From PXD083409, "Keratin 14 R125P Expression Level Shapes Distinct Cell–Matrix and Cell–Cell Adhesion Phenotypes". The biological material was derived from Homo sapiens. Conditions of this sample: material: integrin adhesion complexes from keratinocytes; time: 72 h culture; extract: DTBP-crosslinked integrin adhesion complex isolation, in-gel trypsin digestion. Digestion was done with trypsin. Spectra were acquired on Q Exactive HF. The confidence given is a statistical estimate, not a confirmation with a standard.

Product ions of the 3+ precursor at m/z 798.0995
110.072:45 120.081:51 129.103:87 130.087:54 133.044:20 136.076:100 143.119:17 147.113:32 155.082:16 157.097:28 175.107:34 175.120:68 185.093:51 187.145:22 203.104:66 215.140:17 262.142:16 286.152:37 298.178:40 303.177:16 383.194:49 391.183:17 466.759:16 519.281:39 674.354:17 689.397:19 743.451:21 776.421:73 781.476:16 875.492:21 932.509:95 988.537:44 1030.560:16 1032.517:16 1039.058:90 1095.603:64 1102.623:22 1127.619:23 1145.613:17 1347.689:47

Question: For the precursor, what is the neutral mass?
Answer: Mass (neutral) 2391.277 Da, computed as (m/z − 1.00728) × 3.

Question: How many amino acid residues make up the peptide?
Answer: Its length is 23 residues.

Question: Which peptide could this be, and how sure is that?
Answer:
  TTLTGLRPGTEYGIGVSAVKEDK	0.99

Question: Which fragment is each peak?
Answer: 136.076 -> Y immonium, 932.509 -> y9, 1039.058 -> y20^2, 129.103 -> y1-18, 776.421 -> y7, 203.104 -> b2, 1095.603 -> y21^2, 130.087 -> y1-17, 185.093 -> b2-18, 1347.689 -> b13, 988.537 -> y19^2, 298.178 -> b3-18, 519.281 -> y4, 175.107 -> a2, 147.113 -> y1, 157.097 -> internal-GV, 1127.619 -> b11, 1102.623 -> y11, 187.145 -> internal-TL-28, 875.492 -> y8, 743.451 -> b7, 689.397 -> y6, 674.354 -> b13^2, 391.183 -> y3, 215.140 -> internal-TL, 466.759 -> y9^2, 155.082 -> internal-PG, 262.142 -> y2, 1030.560 -> y20-17^2

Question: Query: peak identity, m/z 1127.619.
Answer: The ion observed at m/z 1127.619 is b11. It represents the first 11 residues (TTLTGLRPGTE), charge 1+.

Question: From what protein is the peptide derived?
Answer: Tenascin (TNC, P24821), residues 950 to 972.

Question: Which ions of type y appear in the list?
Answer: y1, y2, y3, y4, y6, y7, y8, y9, y11, y19, y20 and y21.